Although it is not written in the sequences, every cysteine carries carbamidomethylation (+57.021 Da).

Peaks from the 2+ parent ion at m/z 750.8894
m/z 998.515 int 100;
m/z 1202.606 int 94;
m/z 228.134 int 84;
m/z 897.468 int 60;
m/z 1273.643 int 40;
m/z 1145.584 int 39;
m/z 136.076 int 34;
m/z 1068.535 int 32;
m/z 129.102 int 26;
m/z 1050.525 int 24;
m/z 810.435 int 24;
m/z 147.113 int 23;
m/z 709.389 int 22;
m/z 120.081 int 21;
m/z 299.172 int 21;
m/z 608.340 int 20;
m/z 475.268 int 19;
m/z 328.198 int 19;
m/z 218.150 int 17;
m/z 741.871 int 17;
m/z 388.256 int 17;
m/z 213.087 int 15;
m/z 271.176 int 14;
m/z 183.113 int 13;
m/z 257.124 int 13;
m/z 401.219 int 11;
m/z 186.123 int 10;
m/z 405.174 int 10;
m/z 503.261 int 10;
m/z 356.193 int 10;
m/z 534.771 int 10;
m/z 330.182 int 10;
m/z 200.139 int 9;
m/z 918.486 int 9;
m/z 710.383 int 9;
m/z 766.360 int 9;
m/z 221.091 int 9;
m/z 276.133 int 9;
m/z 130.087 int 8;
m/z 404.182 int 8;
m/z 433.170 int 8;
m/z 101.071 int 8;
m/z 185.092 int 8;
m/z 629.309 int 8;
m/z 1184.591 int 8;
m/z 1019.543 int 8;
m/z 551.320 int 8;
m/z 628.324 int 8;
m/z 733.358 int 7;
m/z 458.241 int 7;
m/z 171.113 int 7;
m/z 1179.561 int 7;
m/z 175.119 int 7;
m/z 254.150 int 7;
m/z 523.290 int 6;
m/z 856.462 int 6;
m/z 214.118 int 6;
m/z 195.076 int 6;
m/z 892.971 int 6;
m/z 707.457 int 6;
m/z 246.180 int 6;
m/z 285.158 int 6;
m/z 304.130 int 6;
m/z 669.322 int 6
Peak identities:
m/z 147.11: y1
m/z 218.15: y2
m/z 388.26: y4
m/z 551.32: y5
m/z 608.34: y6
m/z 709.39: y7
m/z 810.44: y8
m/z 897.47: y9
m/z 998.52: y10
m/z 1145.58: y11
m/z 1202.61: y12
m/z 1273.64: y13
m/z 228.13: b3
m/z 299.17: b4
m/z 356.19: b5
m/z 503.26: b6
m/z 129.10: y1-H2O
m/z 130.09: y1-NH3
m/z 1184.59: y12-H2O
m/z 628.32: y13-H2O²⁺
m/z 101.07: a2
m/z 200.14: a3
m/z 271.18: a4
m/z 328.20: a5
m/z 475.27: a6
m/z 171.11: VA internal
m/z 221.09: GY internal
m/z 276.13: AGF internal
m/z 285.16: GVAG internal
m/z 120.08: imm. F
m/z 136.08: imm. Y
Sequence: AGVAGFTSTTGYGIAK (prob. 99%)
Modified residues: none
Monoisotopic mass: 1499.7620 Da
Share of listed intensity explained: 71%
Backbone bonds with an ion: 12 of 15
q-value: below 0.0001
Observed mass: 1499.764 Da
Stretches of unproven order: A1-V3, G13-I14

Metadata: Protein digestion was performed with trypsin. Fragmentation: HCD; instrument: Orbitrap Exploris 480.